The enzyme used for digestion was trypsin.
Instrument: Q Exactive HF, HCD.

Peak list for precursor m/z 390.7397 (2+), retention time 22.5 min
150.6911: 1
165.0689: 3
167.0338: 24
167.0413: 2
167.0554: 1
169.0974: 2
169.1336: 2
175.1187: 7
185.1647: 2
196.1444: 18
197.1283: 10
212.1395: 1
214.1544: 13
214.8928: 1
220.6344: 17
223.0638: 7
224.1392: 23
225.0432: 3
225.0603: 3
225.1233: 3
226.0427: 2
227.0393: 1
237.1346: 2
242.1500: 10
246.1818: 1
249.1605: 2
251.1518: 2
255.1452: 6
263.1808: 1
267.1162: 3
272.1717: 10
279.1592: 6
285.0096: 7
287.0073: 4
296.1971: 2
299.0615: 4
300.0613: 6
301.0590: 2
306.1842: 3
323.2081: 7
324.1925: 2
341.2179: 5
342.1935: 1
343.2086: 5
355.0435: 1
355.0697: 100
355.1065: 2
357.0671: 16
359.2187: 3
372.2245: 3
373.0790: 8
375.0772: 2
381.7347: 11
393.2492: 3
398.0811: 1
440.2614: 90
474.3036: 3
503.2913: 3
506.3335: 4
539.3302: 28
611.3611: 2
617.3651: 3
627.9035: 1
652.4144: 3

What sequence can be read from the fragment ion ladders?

With a charge of 2+, the precursor at m/z 390.7397 amounts to 779.465 Da as a neutral molecule.

The y ions, taken from the C-terminus, build up from water plus a proton (19.018):
y1 175.1187: +156.1009 = R
y2 272.1717: +97.0530 = P
y3 343.2086: +71.0369 = A
y4 440.2614: +97.0528 = P
y5 539.3302: +99.0688 = V
y6 652.4144: +113.0842 = L/I
Between the last y ion and the whole peptide (MH+): 128.06 = Q

Take a proton (1.007) as the start and read the b series from the N-terminus:
b2 242.1500: +241.1427 = a gap, perhaps L/I + Q
b3 341.2179: +99.0679 = V

The match is the peptide QLVPAPR. Its calculated mass is 779.465 Da. Caveat: nothing in these steps tells L from I.

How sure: high
Ions assigned: 169.0974 internal-PA, 169.1336 internal-VP-CO, 175.1187 y1, 197.1283 internal-VP, 214.1544 a2, 220.6344 y4 2+, 224.1392 b2-H2O, 225.1233 b2-NH3, 242.1500 b2, 255.1452 y2-NH3, 272.1717 y2, 323.2081 b3-H2O, 324.1925 b3-NH3, 341.2179 b3, 343.2086 y3, 381.7347 parent-H2O 2+, 440.2614 y4, 539.3302 y5, 652.4144 y6